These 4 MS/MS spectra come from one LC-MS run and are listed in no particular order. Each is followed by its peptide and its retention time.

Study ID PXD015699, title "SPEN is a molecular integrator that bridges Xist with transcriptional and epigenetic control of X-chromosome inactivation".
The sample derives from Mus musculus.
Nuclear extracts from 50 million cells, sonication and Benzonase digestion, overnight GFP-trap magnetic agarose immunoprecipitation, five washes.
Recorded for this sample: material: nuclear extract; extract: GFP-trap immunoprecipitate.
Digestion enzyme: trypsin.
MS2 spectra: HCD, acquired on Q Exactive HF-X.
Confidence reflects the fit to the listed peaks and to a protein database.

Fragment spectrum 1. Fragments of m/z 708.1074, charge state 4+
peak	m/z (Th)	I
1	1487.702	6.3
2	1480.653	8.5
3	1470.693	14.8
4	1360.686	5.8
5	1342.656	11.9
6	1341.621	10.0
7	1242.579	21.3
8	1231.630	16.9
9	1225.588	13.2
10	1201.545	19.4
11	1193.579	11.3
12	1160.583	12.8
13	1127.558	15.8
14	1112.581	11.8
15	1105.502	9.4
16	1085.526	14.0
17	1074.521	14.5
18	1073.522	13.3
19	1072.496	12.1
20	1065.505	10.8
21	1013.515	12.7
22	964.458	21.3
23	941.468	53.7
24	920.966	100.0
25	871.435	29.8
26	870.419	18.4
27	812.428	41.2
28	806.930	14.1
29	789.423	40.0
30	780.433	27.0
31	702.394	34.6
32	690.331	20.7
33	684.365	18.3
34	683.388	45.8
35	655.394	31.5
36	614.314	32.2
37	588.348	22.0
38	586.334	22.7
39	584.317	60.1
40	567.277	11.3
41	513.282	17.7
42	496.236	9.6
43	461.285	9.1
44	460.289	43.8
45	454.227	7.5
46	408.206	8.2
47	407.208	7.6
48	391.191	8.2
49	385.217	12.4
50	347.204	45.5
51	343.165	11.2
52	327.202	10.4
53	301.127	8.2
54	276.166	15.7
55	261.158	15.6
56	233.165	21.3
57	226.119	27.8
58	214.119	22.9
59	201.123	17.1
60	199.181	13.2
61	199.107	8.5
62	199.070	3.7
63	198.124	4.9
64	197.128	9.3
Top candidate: RIDQAVEEWDVEKAEELSNQLATR
Match probability: 99%
Interpreted peaks: [(584.317, "b5"), (941.468, "b8"), (683.388, "b6"), (347.204, "y3"), (460.289, "y4"), (812.428, "b7"), (789.423, "y7"), (702.394, "y6"), (655.394, "a6"), (588.348, "y5"), (964.458, "b16(2+)"), (1242.579, "b10"), (513.282, "b4"), (201.123, "int. LS"), (1231.630, "y11"), (1127.558, "b9"), (276.166, "y2"), (1470.693, "b12"), (1160.583, "y10"), (385.217, "b3"), (1065.505, "y18-NH3(2+)")]
Elution time: 72.3 minutes

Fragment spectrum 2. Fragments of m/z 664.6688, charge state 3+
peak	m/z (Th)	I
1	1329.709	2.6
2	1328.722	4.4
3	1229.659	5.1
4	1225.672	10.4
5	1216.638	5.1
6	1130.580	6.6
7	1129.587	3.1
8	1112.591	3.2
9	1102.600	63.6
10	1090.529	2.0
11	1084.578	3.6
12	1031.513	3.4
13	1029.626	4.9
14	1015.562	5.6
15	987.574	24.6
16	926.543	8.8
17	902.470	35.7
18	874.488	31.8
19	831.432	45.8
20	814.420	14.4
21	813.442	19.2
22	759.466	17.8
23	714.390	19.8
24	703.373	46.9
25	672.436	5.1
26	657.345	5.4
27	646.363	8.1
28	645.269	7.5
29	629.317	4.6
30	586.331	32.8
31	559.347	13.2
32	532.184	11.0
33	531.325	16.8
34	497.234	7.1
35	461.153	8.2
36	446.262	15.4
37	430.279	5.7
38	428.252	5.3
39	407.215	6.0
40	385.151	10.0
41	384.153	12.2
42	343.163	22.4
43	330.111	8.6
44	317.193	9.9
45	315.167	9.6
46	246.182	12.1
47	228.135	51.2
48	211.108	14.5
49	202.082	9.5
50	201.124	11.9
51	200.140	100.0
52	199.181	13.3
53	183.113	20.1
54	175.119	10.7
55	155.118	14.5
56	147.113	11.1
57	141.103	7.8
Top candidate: EMSMALLSNLAQGDTLAAR
Match probability: 99%
Interpreted peaks: [(703.373, "y7"), (831.432, "y8"), (902.470, "y9"), (531.325, "y5"), (532.184, "b5-H2O"), (175.119, "y1"), (317.193, "y3"), (315.167, "y6-NH3(2+)"), (330.111, "b3-H2O"), (461.153, "b4-H2O"), (645.269, "b6-H2O"), (407.215, "y8-H2O(2+)"), (430.279, "y4"), (1015.562, "y10"), (428.252, "int. LLSN"), (1216.638, "y12"), (1129.587, "y11"), (1329.709, "y13"), (1090.529, "b10")]
Further peaks fit a co-eluting peptide: NLDLDSIIAEVK (2+, m/z 665.37): y1 147.113, b2 228.135, y2 246.182, b3 343.163, y4 446.262, y5 559.347, y7 759.466, y8 874.488, y9 987.574, y10 1102.600
Elution time: 86.9 minutes

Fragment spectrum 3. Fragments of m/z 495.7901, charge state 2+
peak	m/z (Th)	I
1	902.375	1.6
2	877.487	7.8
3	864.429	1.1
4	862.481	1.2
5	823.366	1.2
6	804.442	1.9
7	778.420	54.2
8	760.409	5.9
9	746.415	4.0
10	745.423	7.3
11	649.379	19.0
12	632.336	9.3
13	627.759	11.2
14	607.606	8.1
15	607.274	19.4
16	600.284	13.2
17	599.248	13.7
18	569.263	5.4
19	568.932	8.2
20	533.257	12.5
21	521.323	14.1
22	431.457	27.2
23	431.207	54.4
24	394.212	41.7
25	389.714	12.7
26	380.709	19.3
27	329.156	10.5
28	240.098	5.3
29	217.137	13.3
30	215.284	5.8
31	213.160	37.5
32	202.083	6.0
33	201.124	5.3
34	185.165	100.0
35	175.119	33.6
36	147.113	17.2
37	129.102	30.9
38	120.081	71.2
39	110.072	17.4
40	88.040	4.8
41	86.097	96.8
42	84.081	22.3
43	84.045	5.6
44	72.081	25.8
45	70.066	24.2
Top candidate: LVEQAFRK
Match probability: 99%
Interpreted peaks: [(185.165, "a2"), (86.097, "imm L/I"), (120.081, "imm F"), (778.420, "y6"), (213.160, "b2"), (129.102, "y1-H2O"), (72.081, "imm V"), (84.081, "imm K-NH3"), (380.709, "y6-H2O(2+)"), (649.379, "y5"), (147.113, "y1"), (521.323, "y4"), (389.714, "y6(2+)"), (877.487, "y7"), (760.409, "y6-H2O"), (84.045, "imm E-H2O")]
Elution time: 26.4 minutes

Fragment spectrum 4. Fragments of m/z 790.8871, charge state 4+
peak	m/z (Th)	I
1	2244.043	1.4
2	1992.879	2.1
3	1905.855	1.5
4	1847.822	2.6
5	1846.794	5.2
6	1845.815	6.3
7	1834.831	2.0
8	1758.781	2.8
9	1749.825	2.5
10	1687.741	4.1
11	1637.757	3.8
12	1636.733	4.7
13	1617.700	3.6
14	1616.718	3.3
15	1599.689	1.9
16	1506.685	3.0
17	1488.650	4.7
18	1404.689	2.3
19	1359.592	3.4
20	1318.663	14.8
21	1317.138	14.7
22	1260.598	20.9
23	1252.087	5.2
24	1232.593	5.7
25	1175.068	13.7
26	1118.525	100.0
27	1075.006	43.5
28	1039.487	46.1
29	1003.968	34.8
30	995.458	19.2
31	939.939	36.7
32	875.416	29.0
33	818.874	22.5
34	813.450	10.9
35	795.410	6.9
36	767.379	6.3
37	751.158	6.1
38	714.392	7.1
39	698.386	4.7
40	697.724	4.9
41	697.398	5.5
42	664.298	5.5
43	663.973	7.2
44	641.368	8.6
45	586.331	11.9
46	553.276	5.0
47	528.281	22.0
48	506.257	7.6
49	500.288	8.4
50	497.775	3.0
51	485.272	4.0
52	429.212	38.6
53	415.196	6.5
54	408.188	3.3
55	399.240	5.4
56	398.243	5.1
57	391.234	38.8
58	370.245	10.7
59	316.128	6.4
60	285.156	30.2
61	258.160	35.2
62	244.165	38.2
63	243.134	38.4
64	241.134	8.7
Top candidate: LEWVLGNISAAQELCEEALRHYEDFPK
Match probability: 99%
Interpreted peaks: [(1118.525, "y19(2+)"), (1039.487, "y17(2+)"), (1075.006, "y18(2+)"), (391.234, "y3"), (429.212, "b3"), (243.134, "b2"), (244.165, "y2"), (939.939, "y15(2+)"), (1003.968, "y16(2+)"), (285.156, "int. LGN"), (875.416, "y14(2+)"), (818.874, "y13(2+)"), (528.281, "b4"), (1260.598, "y22(2+)"), (995.458, "y16-NH3(2+)"), (1317.138, "y23(2+)"), (1175.068, "y20(2+)"), (641.368, "b5"), (500.288, "a4"), (506.257, "y4"), (795.410, "b7-NH3"), (415.196, "int. EWV"), (316.128, "int. EW"), (399.240, "int. WVL"), (1252.087, "y22-NH3(2+)"), (698.386, "b6"), (1636.733, "y13"), (1749.825, "y14"), (1404.689, "y11")]
Elution time: 105.1 minutes